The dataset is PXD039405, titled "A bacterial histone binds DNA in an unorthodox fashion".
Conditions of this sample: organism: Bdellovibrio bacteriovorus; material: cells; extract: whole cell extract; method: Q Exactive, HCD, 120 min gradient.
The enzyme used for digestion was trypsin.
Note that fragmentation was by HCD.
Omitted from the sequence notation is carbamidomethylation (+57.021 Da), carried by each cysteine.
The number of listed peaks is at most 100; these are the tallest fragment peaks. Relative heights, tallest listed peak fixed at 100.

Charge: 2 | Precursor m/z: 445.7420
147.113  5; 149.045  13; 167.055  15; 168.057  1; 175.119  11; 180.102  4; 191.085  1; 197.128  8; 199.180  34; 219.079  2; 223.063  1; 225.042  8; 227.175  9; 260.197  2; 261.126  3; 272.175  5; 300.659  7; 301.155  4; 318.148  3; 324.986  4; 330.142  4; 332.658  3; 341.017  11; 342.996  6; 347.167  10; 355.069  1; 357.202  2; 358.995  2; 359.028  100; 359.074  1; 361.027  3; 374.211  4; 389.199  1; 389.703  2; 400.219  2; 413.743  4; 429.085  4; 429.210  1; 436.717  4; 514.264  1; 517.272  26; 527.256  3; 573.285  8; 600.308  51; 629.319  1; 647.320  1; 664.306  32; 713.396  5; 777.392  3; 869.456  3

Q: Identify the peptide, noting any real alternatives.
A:
- LIM[+15.9949]AVGDR [near certain, 99%]

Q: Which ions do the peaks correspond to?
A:
mz,ion
175.119,y_1
199.180,a_2
227.175,b_2
300.659,y_6-CH4SO++
318.148,int M[+15.9949]AV
330.142,y_3-NH3
332.658,y_6++
347.167,y_3
357.202,y_7-CH4SO++
374.211,b_3
389.199,y_7++
413.743,parent-CH4SO++
429.210,y_4-NH3
517.272,y_5
600.308,y_6-CH4SO
664.306,y_6
713.396,y_7-CH4SO
777.392,y_7